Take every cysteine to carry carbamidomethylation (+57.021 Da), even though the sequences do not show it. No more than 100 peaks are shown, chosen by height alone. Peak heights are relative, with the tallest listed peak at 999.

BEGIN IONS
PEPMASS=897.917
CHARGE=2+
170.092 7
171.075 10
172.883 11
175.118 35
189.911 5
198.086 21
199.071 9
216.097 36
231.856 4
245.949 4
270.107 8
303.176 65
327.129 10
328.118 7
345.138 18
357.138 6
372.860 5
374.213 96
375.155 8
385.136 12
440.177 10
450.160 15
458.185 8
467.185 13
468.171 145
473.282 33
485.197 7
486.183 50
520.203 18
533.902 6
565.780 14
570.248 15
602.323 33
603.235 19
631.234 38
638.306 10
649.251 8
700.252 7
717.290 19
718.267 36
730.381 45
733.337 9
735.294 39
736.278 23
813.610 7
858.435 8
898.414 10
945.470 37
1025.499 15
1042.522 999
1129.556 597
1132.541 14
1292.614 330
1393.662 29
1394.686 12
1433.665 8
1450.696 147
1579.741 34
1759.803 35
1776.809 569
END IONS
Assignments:
m/z 175.118: y1 +R
m/z 303.176: y3 +GA
m/z 374.213: y4 +A
m/z 473.282: y5 +V
m/z 602.323: y6 +E
m/z 730.381: y7 +Q
m/z 858.435: y8 +Q
m/z 945.470: y9 +S
m/z 1042.522: y10 +P
m/z 1129.556: y11 +S
m/z 1292.614: y12 +Y
m/z 1393.662: y13 +T
m/z 1450.696: y14 +G
m/z 1579.741: y15 +E
m/z 216.097: b2 +QS
m/z 345.138: b3 +E
m/z 1025.499: y10-NH3
m/z 1433.665: y14-NH3
m/z 198.086: b2-H2O
m/z 199.071: b2-NH3
m/z 327.129: b3-H2O
m/z 385.136: b4-NH3
m/z 485.197: b5-H2O
m/z 486.183: b5-NH3
m/z 735.294: b7-H2O
m/z 736.278: b7-NH3
m/z 570.248: internal-PSQQE
Candidate: QSEGTYSPSQQEVAGAR, very strong
Bond coverage: 14 of 16
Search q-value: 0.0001
Measured neutral mass: 1793.819 Da
Residues the ladder does not order: Q1-S2, G15-A16

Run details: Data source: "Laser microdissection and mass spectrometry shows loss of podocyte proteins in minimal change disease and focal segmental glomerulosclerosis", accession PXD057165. Organism: Homo sapiens. The sample: material: kidney glomeruli (laser-microdissected, FFPE biopsy); clinical group: control (time zero kidney transplant). Enzyme: trypsin. The instrument used was Q Exactive.